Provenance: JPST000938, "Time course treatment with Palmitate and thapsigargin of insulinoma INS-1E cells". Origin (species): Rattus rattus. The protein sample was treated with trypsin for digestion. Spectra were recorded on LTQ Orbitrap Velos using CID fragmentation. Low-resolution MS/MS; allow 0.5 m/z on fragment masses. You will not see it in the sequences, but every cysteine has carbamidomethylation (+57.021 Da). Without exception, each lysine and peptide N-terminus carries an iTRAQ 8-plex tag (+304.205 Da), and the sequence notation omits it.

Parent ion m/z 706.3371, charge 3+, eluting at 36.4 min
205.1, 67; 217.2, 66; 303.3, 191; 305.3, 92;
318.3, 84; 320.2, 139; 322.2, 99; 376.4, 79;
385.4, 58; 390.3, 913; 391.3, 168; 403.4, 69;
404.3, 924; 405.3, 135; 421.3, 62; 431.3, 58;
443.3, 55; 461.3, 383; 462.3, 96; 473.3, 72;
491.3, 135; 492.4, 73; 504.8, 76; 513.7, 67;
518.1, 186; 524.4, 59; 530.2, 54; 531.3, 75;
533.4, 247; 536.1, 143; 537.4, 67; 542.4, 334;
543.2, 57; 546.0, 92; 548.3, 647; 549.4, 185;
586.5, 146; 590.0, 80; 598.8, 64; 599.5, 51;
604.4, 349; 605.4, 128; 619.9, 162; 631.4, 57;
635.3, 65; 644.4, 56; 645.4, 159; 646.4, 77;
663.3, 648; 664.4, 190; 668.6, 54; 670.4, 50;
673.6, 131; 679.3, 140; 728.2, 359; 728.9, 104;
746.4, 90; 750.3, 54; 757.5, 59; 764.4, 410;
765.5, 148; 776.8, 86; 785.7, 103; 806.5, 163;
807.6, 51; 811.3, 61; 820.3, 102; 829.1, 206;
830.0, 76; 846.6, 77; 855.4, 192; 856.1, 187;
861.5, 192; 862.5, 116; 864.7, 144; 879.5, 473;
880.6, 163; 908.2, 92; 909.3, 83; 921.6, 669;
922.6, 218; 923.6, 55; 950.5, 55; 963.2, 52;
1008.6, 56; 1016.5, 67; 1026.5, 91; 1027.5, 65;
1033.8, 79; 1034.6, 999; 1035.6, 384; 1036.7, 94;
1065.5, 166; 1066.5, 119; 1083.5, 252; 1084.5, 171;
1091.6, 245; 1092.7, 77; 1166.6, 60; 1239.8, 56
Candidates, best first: {"VSISDDIGM(ox)DTDSASQR": "99%"}
Modified residues: oxidation on M9; Molecular formula: C77[13C]7H141N24[15N]O36S; Calculated mass: 2115.9897 Da; Mass error: -0.1 ppm; Share of listed intensity explained: 78%; Cleavages seen: 14 of 16; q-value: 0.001
Fragment ions: 303.3 y2; 376.4 a1; 390.3 y3; 391.3 y3 isotope; 404.3 b1; 405.3 b1 isotope; 443.3 y4-H2O; 461.3 y4; 462.3 y4 isotope; 473.3 b2-H2O; 491.3 b2; 504.8 y9-H2O^2+; 513.7 y9^2+; 531.3 y5-NH3; 533.4 y10-H2O^2+; 537.4 b8-H2O^2+; 542.4 y10^2+; 548.3 y5; 549.4 y5 isotope; 586.5 b3-H2O; 598.8 y11^2+; 604.4 b3; 605.4 b3 isotope; 619.9 b9^2+; 645.4 y6-H2O; 663.3 y6; 664.4 y6 isotope; 673.6 b4-H2O; 728.2 b11^2+; 746.4 y7-H2O; 757.5 y14^2+; 764.4 y7; 765.5 y7 isotope; 785.7 b12^2+; 806.5 b5; 807.6 b5 isotope; 829.1 b13^2+; 855.4 b14-H2O^2+; 864.7 b14^2+; 879.5 y8; 880.6 y8 isotope; 908.2 b15^2+; 921.6 b6; 922.6 b6 isotope; 1016.5 b7-H2O; 1026.5 y9; 1027.5 y9 isotope; 1034.6 b7; 1035.6 b7 isotope; 1065.5 y10-H2O; 1066.5 y10-H2O isotope; 1083.5 y10; 1084.5 y10 isotope; 1091.6 b8; 1092.7 b8 isotope